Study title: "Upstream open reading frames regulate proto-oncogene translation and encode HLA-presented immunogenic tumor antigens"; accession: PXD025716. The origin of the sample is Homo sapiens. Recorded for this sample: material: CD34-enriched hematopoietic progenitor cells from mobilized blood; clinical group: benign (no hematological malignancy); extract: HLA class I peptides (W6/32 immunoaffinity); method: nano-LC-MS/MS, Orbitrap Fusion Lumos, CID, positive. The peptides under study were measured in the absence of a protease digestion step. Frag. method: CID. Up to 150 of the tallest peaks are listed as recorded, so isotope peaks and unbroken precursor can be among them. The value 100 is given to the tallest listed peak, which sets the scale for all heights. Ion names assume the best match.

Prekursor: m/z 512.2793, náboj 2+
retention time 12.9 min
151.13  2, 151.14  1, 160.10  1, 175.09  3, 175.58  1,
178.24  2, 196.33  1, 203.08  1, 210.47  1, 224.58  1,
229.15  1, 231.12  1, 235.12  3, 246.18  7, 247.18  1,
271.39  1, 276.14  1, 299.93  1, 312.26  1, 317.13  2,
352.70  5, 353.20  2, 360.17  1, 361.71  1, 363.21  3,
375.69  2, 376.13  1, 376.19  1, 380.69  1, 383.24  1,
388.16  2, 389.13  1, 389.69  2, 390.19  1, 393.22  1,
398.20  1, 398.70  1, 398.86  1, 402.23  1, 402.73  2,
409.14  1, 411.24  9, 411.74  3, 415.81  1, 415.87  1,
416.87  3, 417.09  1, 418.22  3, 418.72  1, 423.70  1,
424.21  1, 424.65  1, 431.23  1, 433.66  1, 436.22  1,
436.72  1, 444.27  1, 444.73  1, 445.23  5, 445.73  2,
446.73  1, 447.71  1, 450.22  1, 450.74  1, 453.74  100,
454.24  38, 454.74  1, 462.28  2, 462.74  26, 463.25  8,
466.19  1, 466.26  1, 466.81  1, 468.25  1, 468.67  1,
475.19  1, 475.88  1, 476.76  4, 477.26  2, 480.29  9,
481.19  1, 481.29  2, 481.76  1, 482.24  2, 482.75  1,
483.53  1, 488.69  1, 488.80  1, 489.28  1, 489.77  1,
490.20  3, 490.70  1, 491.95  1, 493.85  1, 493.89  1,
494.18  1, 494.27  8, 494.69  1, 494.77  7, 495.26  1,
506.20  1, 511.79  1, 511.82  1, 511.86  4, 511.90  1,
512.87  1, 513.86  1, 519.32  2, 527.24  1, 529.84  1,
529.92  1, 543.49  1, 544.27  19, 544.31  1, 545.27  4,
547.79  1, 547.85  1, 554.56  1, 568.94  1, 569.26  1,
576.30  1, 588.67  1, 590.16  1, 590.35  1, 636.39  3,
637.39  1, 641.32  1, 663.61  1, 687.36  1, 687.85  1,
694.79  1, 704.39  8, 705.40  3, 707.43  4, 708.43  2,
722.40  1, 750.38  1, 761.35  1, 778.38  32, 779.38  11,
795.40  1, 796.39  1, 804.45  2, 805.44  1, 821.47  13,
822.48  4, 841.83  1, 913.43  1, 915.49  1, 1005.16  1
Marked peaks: 175.09 a2 | 203.08 b2 | 229.15 y2-NH3 | 235.12 internal-PH | 246.18 y2 | 247.18 y2 iso1 | 317.13 b3 | 360.17 a4 | 363.21 internal-PHK | 380.69 b7-H2O 2+ | 383.24 y3 | 388.16 b4 | 389.69 b7 2+ | 390.19 b7 2+ iso1 | 402.73 y7-NH3 2+ | 411.24 y7 2+ | 411.74 y7 2+ iso1 | 444.73 b8-H2O 2+ | 445.23 b8-NH3 2+ | 445.73 b8-NH3 2+ iso1 | 453.74 b8 2+ | 454.24 b8 2+ iso1 | 462.28 y4-H2O | 476.76 y8 2+ | 477.26 y8 2+ iso1 | 480.29 y4 | 481.29 y4 iso1 | 519.32 internal-RPHK | 527.24 b5-NH3 | 544.27 b5 | 545.27 b5 iso1 | 636.39 y5 | 637.39 y5 iso1 | 641.32 b6 | 707.43 y6 | 708.43 y6 iso1 | 750.38 a7 | 761.35 b7-NH3 | 778.38 b7 | 779.38 b7 iso1 | 804.45 y7-NH3 | 821.47 y7 | 822.48 y7 iso1
Best hit: AMNARPHKV
Chance of being right: 99%
Modified residues: none
Molecular formula: C43H74N16O11S
Calculated monoisotopic mass: 1022.5444 Da
Precursor error: -0.3 ppm
Intensity explained: 69%
Cleavages seen: 8 of 8
Order taken from the database: none